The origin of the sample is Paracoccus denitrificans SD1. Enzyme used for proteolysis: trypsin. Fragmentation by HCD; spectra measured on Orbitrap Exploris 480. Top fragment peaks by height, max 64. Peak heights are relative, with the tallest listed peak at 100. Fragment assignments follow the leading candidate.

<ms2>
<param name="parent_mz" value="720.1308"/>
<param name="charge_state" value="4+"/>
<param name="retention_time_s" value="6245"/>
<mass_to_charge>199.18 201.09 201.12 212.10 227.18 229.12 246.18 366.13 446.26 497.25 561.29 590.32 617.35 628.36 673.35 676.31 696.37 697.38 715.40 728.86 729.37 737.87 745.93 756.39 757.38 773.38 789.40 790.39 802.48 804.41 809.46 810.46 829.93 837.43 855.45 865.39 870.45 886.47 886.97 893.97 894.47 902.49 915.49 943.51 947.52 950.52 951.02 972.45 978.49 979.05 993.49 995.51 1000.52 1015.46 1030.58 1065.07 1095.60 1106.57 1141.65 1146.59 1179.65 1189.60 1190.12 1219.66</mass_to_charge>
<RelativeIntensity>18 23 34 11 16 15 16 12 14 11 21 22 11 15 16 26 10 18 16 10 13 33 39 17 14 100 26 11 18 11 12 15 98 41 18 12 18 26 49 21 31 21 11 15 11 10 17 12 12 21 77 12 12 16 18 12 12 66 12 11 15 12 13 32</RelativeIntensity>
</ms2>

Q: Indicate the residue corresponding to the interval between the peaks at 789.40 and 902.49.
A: The peaks are 113.09 apart, matching leucine or isoleucine (L/I) with residue mass 113.08.

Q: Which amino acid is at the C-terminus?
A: That is lysine (K).

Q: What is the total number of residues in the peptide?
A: The peptide has 26 residues.

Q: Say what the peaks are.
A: {"int LL-CO": 199.18, "int AE": 201.09, "int LS": 201.12, "int LL": 227.18, "int DL": 229.12, "y2": 246.18, "int SYD": 366.13, "y4": 446.26, "b9^2": 497.25, "y5": 561.29, "b6": 628.36, "y12^2": 673.35, "y6": 676.31, "b7-H2O": 697.38, "b7": 715.40, "y13-H2O^2": 728.86, "y13-H2O^2+i": 729.37, "y13^2": 737.87, "y14^2": 773.38, "y7": 789.40, "y15^2": 829.93, "y16^2": 886.47, "y16^2+i": 886.97, "y8": 902.49, "b9": 993.49, "y18^2": 1000.52, "y9": 1030.58, "b10": 1106.57, "b11": 1219.66}

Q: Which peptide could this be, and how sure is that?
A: KLSVAESYDLLIAEEADKLLDDEAVK
Posterior probability: 99%

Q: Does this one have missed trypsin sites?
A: n = 2; after K1 and K18.

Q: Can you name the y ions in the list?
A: y2, y4, y5, y6, y7, y8, y9, y12, y13, y14, y15, y16 and y18.